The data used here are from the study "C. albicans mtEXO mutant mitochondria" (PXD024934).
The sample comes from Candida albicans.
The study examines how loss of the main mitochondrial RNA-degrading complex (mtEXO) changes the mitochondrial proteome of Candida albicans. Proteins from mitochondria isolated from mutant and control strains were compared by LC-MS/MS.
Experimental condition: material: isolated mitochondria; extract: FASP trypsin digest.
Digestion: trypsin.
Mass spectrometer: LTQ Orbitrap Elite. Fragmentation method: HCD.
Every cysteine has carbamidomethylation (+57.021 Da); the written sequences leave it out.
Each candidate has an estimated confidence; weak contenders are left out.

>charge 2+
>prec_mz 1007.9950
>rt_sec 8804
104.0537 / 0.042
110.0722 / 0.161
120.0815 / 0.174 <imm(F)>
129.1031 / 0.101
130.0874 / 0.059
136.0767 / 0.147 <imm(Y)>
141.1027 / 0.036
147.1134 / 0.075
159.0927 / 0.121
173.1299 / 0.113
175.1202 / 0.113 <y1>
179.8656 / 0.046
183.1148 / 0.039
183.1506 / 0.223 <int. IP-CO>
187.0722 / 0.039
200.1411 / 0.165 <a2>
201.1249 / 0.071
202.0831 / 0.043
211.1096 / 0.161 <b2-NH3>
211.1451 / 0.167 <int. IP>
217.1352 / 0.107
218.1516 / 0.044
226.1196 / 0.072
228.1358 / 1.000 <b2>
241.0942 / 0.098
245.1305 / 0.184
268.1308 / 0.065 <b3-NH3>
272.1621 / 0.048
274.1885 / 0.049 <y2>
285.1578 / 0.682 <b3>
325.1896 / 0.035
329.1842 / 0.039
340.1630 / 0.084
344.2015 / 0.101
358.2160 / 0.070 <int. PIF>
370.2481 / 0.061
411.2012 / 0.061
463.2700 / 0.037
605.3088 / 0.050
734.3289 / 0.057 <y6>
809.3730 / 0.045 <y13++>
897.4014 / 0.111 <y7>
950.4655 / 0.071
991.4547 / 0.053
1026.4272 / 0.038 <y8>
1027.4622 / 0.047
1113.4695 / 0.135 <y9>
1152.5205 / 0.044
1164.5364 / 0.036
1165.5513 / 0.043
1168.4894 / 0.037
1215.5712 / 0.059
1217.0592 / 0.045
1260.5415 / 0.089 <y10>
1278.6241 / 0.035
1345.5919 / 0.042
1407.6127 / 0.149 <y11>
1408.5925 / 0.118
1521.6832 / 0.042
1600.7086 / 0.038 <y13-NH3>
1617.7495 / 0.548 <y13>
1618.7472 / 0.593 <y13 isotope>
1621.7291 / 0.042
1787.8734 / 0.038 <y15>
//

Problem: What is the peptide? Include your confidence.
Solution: {"NLGIPIFFSEYGCNEVR": "99%"}

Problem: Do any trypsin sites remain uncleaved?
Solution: No missed cleavages.

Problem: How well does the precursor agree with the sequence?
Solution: Expected m/z 1007.9882; deviation +6.7 ppm.